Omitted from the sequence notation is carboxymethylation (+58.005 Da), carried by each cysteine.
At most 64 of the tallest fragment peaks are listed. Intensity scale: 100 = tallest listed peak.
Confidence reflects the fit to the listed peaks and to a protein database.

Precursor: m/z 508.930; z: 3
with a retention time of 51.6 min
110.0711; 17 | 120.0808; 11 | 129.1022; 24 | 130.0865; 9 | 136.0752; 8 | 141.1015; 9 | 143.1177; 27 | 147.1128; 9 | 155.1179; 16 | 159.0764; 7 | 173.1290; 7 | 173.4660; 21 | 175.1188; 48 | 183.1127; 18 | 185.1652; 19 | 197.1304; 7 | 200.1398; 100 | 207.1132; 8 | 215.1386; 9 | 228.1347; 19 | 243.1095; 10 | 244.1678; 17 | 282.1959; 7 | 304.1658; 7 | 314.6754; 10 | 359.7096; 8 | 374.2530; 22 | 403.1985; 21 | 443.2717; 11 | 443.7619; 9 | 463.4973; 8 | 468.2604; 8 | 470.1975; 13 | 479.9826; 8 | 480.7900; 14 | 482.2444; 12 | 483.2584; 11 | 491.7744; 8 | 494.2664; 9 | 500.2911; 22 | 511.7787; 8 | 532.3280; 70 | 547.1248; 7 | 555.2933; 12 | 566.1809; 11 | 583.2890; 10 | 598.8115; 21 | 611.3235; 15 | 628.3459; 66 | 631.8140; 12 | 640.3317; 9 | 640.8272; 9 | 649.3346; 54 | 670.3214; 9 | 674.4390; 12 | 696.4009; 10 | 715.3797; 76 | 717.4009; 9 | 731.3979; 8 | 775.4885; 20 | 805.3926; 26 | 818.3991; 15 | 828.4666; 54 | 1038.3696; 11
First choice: NLTSSGHLSPQVER
Chance of being right: 0.99
Other candidates: -
Molecular formula: C63H105N21O23; Theoretical neutral mass: 1523.7692 Da; Explained intensity: 45%; Measured neutral mass: 1523.768 Da; Order not shown by the fragments: N1-L2, P10-V12
Ion assignments:
y1 175.1188
y2 304.1658
y5 628.3459
y5++ 314.6754
y6 715.3797
y7 828.4666
y8++ 483.2584
y9++ 511.7787
y10++ 555.2933
y11++ 598.8115
y12++ 649.3346
b2 228.1347
b12++ 611.3235
y12-H2O++ 640.3317
y12-NH3++ 640.8272
a2 200.1398
immonium H 110.0711

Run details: The sample material stems from Homo sapiens. Sample conditions: material: immortalized podocytes, streptavidin pulldown; treatment: BioID bait Rac1; genotype: nucleotide-free mutant. For digestion, trypsin was used. Acquisition was done on Orbitrap Fusion.